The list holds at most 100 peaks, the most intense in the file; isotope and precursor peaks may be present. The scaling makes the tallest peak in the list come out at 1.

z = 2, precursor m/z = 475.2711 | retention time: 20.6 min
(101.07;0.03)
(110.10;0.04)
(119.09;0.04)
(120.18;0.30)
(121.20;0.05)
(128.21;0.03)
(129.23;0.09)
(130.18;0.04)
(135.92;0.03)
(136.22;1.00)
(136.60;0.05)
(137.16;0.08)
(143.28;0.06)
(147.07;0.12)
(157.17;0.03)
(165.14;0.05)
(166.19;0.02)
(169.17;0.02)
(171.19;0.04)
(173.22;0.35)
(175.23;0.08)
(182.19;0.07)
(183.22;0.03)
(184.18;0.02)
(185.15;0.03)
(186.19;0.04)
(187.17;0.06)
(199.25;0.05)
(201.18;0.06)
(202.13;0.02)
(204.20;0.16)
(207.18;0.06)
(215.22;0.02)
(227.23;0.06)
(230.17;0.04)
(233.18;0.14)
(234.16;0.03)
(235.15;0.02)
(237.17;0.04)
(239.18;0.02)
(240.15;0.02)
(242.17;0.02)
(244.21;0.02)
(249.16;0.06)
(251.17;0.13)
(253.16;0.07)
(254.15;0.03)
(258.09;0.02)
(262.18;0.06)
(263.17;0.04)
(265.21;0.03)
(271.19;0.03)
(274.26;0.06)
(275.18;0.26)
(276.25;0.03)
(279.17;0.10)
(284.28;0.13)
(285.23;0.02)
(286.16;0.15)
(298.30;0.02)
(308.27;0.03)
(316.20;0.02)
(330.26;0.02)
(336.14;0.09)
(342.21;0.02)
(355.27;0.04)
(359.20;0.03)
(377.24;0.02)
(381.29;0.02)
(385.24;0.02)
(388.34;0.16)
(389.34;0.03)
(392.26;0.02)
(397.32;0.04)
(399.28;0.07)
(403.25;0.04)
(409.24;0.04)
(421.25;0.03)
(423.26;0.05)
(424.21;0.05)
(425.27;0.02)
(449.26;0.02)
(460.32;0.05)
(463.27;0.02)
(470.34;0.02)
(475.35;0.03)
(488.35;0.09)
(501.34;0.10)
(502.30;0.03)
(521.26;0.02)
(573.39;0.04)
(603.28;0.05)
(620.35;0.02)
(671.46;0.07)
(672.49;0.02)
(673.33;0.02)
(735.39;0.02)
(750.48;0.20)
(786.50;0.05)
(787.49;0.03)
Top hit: YDGIIIAGK [99%]
PTMs: none; Chemical formula: C44H72N10O13; Precursor mass error: -0.4 ppm; Protein's organism: Apis mellifera
What each peak is: 147.07 y1 | 187.17 y2-NH3 | 204.20 y2 | 251.17 a2 | 275.18 y3 | 279.17 b2 | 336.14 b3 | 388.34 y4 | 389.34 y4 iso1 | 449.26 b4 | 501.34 y5 | 502.30 y5 iso1 | 671.46 y7 | 672.49 y7 iso1 | 786.50 y8 | 787.49 y8 iso1

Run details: The sample was prepared from Apis mellifera. Digestion enzyme: trypsin. Instrument: Orbitrap Exploris 240 (fragmentation by HCD). Fragment masses are of low resolution, good to about 0.5 m/z.